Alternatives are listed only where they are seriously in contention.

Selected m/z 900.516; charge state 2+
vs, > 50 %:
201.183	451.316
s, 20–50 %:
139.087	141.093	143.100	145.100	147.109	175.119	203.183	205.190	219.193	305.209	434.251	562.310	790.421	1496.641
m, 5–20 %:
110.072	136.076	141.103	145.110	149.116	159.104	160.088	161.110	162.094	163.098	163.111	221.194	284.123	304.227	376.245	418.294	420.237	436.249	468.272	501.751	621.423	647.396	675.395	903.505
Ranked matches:
1) [iTRAQ8plex]-EQIDIFEGIK[iTRAQ8plex] [confident]
Mods: an iTRAQ 8-plex tag on the N-terminus and an iTRAQ 8-plex tag on K10
Calculated monoisotopic mass: 1799.0290 Da
Bonds covered: 7 of 9
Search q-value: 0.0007
Taxon: Homo sapiens
Ion assignments: y1 (451.316); y3 (621.423); b1 (434.251); b2 (562.310); b3 (675.395); b4 (790.421); b5 (903.505); a3 (647.396); intact tag (305.209)

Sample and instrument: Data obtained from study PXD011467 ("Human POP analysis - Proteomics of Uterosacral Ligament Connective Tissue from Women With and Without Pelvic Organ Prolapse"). The sample derives from Homo sapiens. Experimental condition: material: uterosacral ligament connective tissue. The protein sample was treated with trypsin for digestion. Instrument used: Q Exactive.